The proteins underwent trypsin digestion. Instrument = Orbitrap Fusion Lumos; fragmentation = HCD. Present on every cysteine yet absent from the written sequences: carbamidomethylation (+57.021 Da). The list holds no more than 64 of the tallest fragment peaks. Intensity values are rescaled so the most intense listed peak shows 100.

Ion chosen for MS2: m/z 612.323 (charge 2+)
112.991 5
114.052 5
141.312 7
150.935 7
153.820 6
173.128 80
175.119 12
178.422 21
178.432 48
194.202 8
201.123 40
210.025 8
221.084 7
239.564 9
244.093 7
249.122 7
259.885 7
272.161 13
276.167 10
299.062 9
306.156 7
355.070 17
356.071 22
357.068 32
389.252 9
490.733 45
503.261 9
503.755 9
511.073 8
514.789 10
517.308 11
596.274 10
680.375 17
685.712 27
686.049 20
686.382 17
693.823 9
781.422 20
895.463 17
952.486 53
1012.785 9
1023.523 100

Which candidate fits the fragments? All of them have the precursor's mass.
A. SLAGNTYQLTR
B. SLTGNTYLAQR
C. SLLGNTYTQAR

Candidate A: SLAGNTYQLTR.

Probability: 99%
Fragment matches: 175.12 = y1, 276.17 = y2, 389.25 = y3, 517.31 = y4, 680.38 = y5, 781.42 = y6, 895.46 = y7, 952.49 = y8, 1023.52 = y9, 201.12 = b2, 272.16 = b3, 503.26 = y9-H2O++, 503.76 = y9-NH3++, 173.13 = a2